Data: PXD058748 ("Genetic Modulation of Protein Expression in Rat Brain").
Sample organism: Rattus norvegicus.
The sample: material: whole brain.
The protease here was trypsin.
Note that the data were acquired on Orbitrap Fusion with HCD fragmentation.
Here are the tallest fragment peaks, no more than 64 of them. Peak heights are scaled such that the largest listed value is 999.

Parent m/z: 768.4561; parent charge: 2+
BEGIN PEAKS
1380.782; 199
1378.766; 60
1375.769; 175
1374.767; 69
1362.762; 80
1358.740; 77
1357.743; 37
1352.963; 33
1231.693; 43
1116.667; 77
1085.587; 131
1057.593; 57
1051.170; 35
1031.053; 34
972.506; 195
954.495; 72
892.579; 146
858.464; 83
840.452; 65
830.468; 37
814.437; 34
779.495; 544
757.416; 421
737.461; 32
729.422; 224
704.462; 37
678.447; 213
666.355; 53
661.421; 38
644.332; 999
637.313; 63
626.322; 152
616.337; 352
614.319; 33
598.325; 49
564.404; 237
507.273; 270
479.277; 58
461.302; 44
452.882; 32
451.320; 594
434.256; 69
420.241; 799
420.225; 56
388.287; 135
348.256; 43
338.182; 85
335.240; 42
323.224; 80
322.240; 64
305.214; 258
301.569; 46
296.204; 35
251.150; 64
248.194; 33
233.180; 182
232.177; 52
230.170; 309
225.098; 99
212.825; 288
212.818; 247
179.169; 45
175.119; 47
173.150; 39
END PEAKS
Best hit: [TMTpro]-DSHITNLK[TMTpro] (confidence 99%)
Intensity explained: 67%; Cleavages seen: 7 of 7; From protein: Coronin-7 (Coro7, O35828)
Assignments:
BEGIN PEAKS
1380.782; 199 ?
1378.766; 60 ?
1375.769; 175 ?
1374.767; 69 ?
1362.762; 80 ?
1358.740; 77 ?
1357.743; 37 ?
1352.963; 33 ?
1231.693; 43 ?
1116.667; 77 y7
1085.587; 131 b7
1057.593; 57 a7
1051.170; 35 ?
1031.053; 34 ?
972.506; 195 b6
954.495; 72 b6-18
892.579; 146 y5
858.464; 83 b5
840.452; 65 b5-18
830.468; 37 a5
814.437; 34 ?
779.495; 544 y4
757.416; 421 b4
737.461; 32 ?
729.422; 224 a4
704.462; 37 ?
678.447; 213 y3
666.355; 53 ?
661.421; 38 y3-17
644.332; 999 b3
637.313; 63 ?
626.322; 152 b3-18
616.337; 352 a3
614.319; 33 ?
598.325; 49 ?
564.404; 237 y2
507.273; 270 b2
479.277; 58 a2
461.302; 44 ?
452.882; 32 ?
451.320; 594 y1
434.256; 69 ?
420.241; 799 b1
420.225; 56 ?
388.287; 135 ?
348.256; 43 ?
338.182; 85 internal SHI
335.240; 42 ?
323.224; 80 ?
322.240; 64 ?
305.214; 258 cleaved tag
301.569; 46 ?
296.204; 35 ?
251.150; 64 internal HI
248.194; 33 ?
233.180; 182 ?
232.177; 52 ?
230.170; 309 ?
225.098; 99 internal SH
212.825; 288 ?
212.818; 247 ?
179.169; 45 ?
175.119; 47 ?
173.150; 39 ?
END PEAKS